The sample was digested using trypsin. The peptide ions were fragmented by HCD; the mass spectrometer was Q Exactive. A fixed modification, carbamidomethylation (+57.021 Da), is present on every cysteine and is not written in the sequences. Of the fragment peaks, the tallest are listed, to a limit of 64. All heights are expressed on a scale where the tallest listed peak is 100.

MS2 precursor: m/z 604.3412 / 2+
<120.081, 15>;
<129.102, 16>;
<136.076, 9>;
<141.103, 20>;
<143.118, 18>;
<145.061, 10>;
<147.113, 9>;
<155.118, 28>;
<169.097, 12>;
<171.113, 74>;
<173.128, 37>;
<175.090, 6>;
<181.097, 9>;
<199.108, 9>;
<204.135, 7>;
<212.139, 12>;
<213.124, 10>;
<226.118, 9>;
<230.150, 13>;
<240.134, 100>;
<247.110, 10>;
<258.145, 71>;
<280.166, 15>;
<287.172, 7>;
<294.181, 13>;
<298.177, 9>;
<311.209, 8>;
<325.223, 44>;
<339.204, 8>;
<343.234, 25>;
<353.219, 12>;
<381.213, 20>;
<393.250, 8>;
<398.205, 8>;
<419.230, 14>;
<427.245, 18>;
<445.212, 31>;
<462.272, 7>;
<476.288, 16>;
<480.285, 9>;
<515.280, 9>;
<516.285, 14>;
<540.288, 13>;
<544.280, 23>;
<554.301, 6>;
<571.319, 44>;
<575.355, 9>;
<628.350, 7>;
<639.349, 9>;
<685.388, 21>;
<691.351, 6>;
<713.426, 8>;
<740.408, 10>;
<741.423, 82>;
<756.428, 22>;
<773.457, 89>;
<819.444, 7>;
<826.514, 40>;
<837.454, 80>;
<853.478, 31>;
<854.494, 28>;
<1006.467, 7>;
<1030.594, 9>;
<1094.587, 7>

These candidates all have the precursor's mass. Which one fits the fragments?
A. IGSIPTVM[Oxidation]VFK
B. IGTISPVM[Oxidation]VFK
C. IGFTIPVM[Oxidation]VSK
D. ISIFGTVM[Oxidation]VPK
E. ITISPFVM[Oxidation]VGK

Final answer: A, IGSIPTVM[Oxidation]VFK.

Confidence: confident, 99%
Peaks accounted for:
120.081 → imm F
129.102 → y1-H2O
143.118 → a2
147.113 → y1
171.113 → b2
230.150 → a3
240.134 → b3-H2O
258.145 → b3
280.166 → internal SIP-H2O
294.181 → y2
298.177 → internal SIP
353.219 → b4-H2O
393.250 → y3
419.230 → y7 2+
445.212 → internal PTVM[Oxidation]
476.288 → y4-CH4SO
540.288 → y4
544.280 → internal PTVM[Oxidation]V
575.355 → y5-CH4SO
639.349 → y5
691.351 → internal PTVM[Oxidation]VF
740.408 → y6
773.457 → y7-CH4SO
819.444 → y7-H2O
837.454 → y7
1030.594 → y10-CH4SO
1094.587 → y10